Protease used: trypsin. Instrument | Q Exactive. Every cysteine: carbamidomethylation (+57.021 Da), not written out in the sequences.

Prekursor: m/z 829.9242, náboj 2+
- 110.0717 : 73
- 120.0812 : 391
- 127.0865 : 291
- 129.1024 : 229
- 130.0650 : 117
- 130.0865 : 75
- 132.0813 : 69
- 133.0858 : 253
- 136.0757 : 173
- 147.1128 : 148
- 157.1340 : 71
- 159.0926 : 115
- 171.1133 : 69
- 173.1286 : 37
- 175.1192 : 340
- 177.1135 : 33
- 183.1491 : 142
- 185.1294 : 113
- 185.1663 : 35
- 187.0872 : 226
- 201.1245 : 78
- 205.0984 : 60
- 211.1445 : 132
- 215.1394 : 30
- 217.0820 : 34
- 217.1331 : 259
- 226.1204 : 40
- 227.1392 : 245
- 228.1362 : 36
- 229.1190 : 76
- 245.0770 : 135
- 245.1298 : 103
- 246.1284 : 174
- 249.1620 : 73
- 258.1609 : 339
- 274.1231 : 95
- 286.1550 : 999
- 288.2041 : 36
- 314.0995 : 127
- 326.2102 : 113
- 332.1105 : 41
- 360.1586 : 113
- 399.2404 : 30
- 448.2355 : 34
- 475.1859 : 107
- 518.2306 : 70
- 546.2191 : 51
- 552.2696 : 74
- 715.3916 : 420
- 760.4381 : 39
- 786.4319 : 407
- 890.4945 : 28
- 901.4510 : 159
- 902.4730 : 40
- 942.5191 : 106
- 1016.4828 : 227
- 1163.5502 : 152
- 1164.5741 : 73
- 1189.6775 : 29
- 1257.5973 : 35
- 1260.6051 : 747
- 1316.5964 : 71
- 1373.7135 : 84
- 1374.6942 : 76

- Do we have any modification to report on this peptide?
  No, none to report.

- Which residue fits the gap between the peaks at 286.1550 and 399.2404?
  That is a gap of 113.0854, so it matches leucine or isoleucine (L/I) (residue mass 113.0841).

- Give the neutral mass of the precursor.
  Applying (m/z − 1.00728) × 2 yields 1657.834 Da.

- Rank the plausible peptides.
  VWLPFDDAPGLAMAR
How sure: near certain

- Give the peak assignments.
  175.1192 -> y1; 448.2355 -> y4; 715.3916 -> y7; 786.4319 -> y8; 901.4510 -> y9; 1016.4828 -> y10; 1163.5502 -> y11; 1260.6051 -> y12; 286.1550 -> b2; 399.2404 -> b3; 258.1609 -> a2; 157.1340 -> internal LA-CO; 171.1133 -> internal GL; 183.1491 -> internal LP-CO; 185.1294 -> internal LA; 211.1445 -> internal LP; 217.1331 -> internal PF-CO; 226.1204 -> internal APG; 245.1298 -> internal PF; 274.1231 -> internal AMA; 360.1586 -> internal PFD; 475.1859 -> internal PFDD; 546.2191 -> internal PFDDA; 120.0812 -> imm F; 159.0926 -> imm W

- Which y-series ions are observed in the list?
  y1, y4, y7, y8, y9, y10, y11 and y12.

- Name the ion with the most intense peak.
  The ion observed at m/z 286.1550 is b2. It represents the first 2 residues (VW), charge 1+.